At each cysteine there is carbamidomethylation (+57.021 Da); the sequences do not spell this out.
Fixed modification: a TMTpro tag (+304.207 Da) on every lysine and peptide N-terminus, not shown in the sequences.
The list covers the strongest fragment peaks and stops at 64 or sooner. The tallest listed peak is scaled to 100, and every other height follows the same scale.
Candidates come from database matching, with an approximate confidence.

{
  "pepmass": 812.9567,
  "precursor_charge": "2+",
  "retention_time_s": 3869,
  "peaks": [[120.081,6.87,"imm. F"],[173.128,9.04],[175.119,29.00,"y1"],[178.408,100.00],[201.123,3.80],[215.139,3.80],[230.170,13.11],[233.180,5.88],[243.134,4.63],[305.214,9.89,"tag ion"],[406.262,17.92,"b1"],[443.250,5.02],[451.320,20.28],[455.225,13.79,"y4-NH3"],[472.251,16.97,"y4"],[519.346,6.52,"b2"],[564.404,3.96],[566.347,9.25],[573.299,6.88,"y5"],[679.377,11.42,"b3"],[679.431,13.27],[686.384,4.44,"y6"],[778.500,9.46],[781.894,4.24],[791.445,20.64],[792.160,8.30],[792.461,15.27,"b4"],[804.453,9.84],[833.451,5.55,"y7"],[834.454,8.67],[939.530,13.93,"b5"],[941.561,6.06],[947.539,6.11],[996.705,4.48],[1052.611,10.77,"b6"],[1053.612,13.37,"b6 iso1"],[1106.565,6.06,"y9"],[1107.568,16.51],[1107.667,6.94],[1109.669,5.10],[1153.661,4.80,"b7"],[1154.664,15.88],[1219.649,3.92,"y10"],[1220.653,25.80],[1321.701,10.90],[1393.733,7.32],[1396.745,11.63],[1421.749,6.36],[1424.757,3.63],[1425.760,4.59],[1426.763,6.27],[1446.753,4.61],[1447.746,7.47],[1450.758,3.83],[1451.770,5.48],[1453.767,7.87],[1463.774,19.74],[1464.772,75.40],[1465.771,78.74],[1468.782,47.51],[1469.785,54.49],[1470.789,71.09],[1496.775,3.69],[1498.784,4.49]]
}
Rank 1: TLCLFLTPAER
Conf.: 99%
Modifications: only the fixed ones
Error: +0.6 ppm
Bonds covered: 8 of 10
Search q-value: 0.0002
Source protein: Guanine nucleotide exchange factor C9orf72 (C9orf72, Q96LT7)
Protein positions: 250-260
Organism: Homo sapiens
Residues the ladder does not order: P8-E10

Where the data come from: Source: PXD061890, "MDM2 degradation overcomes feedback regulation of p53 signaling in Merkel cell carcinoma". Biological source: Homo sapiens. Proteins were cut into peptides with trypsin. Acquisition details: instrument Orbitrap Fusion Lumos, fragmentation HCD.